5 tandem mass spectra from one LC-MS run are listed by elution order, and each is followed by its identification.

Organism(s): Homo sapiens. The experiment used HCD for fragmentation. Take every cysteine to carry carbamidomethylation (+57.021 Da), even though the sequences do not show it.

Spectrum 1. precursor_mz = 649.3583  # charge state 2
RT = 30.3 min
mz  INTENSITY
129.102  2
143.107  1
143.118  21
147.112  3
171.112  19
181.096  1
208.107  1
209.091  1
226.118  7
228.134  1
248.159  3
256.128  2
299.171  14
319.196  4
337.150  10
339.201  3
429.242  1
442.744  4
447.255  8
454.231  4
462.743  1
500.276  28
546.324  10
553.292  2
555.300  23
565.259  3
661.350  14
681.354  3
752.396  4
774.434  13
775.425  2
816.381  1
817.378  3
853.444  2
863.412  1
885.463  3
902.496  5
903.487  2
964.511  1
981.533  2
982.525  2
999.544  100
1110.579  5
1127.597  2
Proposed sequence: AVQPQLDVQATK
Estimated confidence: secure
Alternative assignments: n/a
Marked peaks: 129.102 is y1-H2O, 143.118 is a2, 147.112 is y1, 171.112 is b2, 226.118 is QP internal, 228.134 is VQ internal, 248.159 is y2, 299.171 is b3, 319.196 is y3, 339.201 is PQL internal, 429.242 is y4-H2O, 442.744 is y8-H2O 2+, 447.255 is y4, 454.231 is PQLD internal, 500.276 is y9 2+, 546.324 is y5, 555.300 is y10-H2O 2+, 661.350 is y6, 681.354 is PQLDVQ internal, 752.396 is b7, 774.434 is y7, 885.463 is y8-NH3, 902.496 is y8, 981.533 is y9-H2O, 982.525 is y9-NH3, 999.544 is y9, 1110.579 is y10-NH3, 1127.597 is y10

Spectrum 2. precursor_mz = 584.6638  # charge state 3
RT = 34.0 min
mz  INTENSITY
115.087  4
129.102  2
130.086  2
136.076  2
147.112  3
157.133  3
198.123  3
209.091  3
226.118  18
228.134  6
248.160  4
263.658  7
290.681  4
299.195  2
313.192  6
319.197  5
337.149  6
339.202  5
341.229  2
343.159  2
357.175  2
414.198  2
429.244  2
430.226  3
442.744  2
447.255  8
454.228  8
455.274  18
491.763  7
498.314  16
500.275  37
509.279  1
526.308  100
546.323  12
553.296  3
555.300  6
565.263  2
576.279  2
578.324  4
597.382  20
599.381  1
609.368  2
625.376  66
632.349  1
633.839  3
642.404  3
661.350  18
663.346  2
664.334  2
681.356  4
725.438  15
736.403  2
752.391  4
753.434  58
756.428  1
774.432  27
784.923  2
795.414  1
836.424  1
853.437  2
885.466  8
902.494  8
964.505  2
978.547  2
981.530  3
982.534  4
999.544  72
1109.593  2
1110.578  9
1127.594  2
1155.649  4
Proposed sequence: RALNAVQPQLDVQATK
Estimated confidence: secure
Alternative assignments: n/a
Marked peaks: 129.102 is y1-H2O, 130.086 is y1-NH3, 147.112 is y1, 198.123 is QP-CO internal, 226.118 is QP internal, 228.134 is LN internal, 248.160 is y2, 263.658 is b5 2+, 313.192 is b6 2+, 319.197 is y3, 339.202 is PQL internal, 341.229 is b3, 343.159 is DVQ internal, 357.175 is QLD internal, 414.198 is DVQA internal, 429.244 is y4-H2O, 430.226 is y4-NH3, 442.744 is y8-H2O 2+, 447.255 is y4, 454.228 is PQLD internal, 455.274 is b4, 491.763 is y9-NH3 2+, 498.314 is a5, 500.275 is y9 2+, 509.279 is b5-NH3, 526.308 is b5, 546.323 is y5, 553.296 is PQLDV internal, 555.300 is y10-H2O 2+, 597.382 is a6, 625.376 is b6, 661.350 is y6, 681.356 is PQLDVQ internal, 725.438 is a7, 736.403 is b7-NH3, 753.434 is b7, 756.428 is y7-H2O, 774.432 is y7, 885.466 is y8-NH3, 902.494 is y8, 978.547 is b9, 981.530 is y9-H2O, 999.544 is y9, 1109.593 is y10-H2O, 1110.578 is y10-NH3, 1127.594 is y10

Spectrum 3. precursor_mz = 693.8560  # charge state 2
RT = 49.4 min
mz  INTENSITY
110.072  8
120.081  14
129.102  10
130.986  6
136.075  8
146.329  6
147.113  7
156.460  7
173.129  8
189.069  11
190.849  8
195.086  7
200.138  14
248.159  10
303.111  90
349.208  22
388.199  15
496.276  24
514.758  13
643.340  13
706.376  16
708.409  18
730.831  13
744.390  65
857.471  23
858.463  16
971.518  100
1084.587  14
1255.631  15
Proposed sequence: MGNINLTFFTTK
Estimated confidence: secure
Alternative assignments: n/a
Marked peaks: 120.081 is imm(F), 129.102 is y1-H2O, 147.113 is y1, 189.069 is b2, 248.159 is y2, 303.111 is b3, 349.208 is y3, 496.276 is y4, 643.340 is y5, 744.390 is y6, 857.471 is y7, 971.518 is y8, 1084.587 is y9

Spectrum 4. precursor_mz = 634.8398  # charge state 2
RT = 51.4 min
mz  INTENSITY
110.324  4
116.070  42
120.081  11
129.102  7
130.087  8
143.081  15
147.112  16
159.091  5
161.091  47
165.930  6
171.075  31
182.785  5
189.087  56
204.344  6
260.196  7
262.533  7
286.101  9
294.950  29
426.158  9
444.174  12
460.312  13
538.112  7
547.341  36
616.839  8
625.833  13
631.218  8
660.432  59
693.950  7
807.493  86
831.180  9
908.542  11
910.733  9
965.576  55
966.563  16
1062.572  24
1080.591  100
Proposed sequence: STDGTFLSSLLK
Estimated confidence: secure
Alternative assignments: n/a
Marked peaks: 120.081 is imm(F), 129.102 is y1-H2O, 130.087 is y1-NH3, 147.112 is y1, 161.091 is a2, 171.075 is b2-H2O, 189.087 is b2, 260.196 is y2, 286.101 is b3-H2O, 444.174 is b5-H2O, 460.312 is y4, 547.341 is y5, 625.833 is precursor-H2O 2+, 660.432 is y6, 807.493 is y7, 908.542 is y8, 965.576 is y9, 1062.572 is y10-H2O, 1080.591 is y10

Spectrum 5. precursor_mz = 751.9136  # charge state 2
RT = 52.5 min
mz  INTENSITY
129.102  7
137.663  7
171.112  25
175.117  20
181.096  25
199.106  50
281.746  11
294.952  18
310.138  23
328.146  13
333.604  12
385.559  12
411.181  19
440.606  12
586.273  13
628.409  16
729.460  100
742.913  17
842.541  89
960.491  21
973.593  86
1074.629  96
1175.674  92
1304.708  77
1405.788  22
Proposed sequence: PTETTMLTNILLR
Estimated confidence: secure
Alternative assignments: n/a
Marked peaks: 171.112 is a2, 175.117 is y1, 181.096 is b2-H2O, 199.106 is b2, 310.138 is b3-H2O, 328.146 is b3, 411.181 is b4-H2O, 628.409 is y5, 729.460 is y6, 742.913 is precursor-H2O 2+, 842.541 is y7, 973.593 is y8, 1074.629 is y9, 1175.674 is y10, 1304.708 is y11, 1405.788 is y12